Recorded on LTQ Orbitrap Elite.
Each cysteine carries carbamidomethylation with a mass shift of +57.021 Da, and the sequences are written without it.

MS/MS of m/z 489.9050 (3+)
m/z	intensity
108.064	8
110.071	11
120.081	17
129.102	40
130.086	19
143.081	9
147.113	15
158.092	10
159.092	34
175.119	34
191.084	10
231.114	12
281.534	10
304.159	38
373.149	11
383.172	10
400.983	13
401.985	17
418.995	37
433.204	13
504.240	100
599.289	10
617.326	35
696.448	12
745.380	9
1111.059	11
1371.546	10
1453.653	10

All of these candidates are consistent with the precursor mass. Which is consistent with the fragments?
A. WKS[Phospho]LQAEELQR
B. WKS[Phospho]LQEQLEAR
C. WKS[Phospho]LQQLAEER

Option C: WKS[Phospho]LQQLAEER. Counting the matched b and y ions gives 3 for A, 3 for B and 7 for C.

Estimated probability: 99%
Ions assigned: {"158.092": "b2++", "159.092": "imm(W)", "175.119": "y1", "304.159": "y2", "433.204": "y3", "504.240": "y4", "617.326": "y5", "745.380": "y6"}